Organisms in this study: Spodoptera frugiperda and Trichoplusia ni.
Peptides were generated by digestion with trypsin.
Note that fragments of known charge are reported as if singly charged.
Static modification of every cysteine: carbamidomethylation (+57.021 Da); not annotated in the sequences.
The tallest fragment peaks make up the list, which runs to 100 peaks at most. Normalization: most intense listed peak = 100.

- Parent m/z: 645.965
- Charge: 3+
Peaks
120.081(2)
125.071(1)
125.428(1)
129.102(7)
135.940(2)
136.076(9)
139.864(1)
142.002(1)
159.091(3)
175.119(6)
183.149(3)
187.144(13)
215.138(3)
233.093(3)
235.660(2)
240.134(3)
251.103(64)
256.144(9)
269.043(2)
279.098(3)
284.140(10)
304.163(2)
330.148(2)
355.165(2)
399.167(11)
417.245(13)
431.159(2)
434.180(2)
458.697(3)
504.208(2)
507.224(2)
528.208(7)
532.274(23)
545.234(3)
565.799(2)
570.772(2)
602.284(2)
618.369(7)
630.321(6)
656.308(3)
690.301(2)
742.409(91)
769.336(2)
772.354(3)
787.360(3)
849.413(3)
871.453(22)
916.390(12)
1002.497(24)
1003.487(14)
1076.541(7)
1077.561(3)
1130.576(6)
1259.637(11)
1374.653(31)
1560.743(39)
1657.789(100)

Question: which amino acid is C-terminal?
R (arginine).

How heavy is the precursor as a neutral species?
1934.873 Da, where the mass equals 3 times (m/z − 1.00728).

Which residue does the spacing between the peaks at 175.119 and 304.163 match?
That is a gap of 129.044, so it matches glutamate (E) (residue mass 129.043).

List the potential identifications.
DYPWDEKMEPIDIER - 99%

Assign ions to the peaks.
[(136.076, "imm Y"), (159.091, "imm W"), (175.119, "y(1)"), (251.103, "a(2)"), (256.144, "internal PW-CO"), (279.098, "b(2)"), (284.140, "internal PW"), (304.163, "y(2)"), (399.167, "internal PWD"), (417.245, "y(3)"), (431.159, "internal WDE"), (458.697, "b(7)-H2O 2+"), (528.208, "internal PWDE"), (532.274, "y(4)"), (565.799, "y(9) 2+"), (630.321, "y(10) 2+"), (656.308, "internal PWDEK"), (742.409, "y(6)"), (772.354, "y(12)-NH3 2+"), (871.453, "y(7)"), (916.390, "b(7)-H2O"), (1002.497, "y(8)"), (1130.576, "y(9)"), (1259.637, "y(10)"), (1374.653, "y(11)"), (1560.743, "y(12)"), (1657.789, "y(13)")]

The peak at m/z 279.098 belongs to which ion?
That peak, m/z 279.098, is b(2): the first 2 residues (DY), charge 1+.

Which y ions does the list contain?
y1, y2, y3, y4, y6, y7, y8, y9, y10, y11, y12 and y13.

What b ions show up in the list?
b2.